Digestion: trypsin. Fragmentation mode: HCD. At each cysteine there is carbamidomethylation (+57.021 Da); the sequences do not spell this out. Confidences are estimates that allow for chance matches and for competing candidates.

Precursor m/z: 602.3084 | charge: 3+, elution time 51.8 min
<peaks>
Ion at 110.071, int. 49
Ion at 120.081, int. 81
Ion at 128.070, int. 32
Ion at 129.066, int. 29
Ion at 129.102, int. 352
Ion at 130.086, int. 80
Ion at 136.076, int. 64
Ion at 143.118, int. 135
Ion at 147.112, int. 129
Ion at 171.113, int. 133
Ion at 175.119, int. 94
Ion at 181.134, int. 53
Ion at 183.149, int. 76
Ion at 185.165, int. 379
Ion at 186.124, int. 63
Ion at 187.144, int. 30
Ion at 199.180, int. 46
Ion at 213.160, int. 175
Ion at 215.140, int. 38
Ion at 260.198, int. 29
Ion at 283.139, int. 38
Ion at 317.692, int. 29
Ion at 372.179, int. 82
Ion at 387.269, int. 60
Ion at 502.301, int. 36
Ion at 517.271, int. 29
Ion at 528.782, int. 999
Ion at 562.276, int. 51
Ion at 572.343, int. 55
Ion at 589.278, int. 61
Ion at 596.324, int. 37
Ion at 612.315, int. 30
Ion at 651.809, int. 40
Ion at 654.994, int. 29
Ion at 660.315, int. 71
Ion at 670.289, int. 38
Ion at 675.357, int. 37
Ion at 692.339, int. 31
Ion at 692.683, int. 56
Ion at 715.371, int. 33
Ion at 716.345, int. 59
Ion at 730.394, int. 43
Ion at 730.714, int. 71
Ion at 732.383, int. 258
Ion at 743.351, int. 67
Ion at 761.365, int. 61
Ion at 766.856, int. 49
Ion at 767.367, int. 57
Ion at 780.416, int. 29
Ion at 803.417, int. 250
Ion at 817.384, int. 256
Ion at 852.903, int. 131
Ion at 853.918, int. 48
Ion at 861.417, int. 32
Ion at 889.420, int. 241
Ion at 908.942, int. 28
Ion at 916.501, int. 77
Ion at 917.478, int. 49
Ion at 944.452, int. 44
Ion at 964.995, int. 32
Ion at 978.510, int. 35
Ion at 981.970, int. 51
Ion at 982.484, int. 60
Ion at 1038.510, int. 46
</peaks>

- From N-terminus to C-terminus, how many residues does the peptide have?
  16 residues long.

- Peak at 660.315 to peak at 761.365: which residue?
  Peak-to-peak difference 101.050; matches threonine (T), residue mass 101.048.

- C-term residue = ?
  Arginine, symbol R.

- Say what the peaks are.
  - 732.38: y6
- 803.42: y7
- 889.42: b8
- 175.12: y1
- 372.18: b7-18^2
- 916.50: y8
- 660.32: b6
- 743.35: b7-18
- 761.37: b7
- 589.28: b5
- 562.28: y4
- 675.36: y5

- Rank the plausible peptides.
  RSVMDATQIAGLNCLR, firm

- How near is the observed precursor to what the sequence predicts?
  The m/z should be 602.3101 in theory, so the error is -2.8 ppm.

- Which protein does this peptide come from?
  Heat shock 70 kDa protein 4 (HSPA4, P34932, Homo sapiens), residues 154 to 169; number of other genes with the same peptide: 1.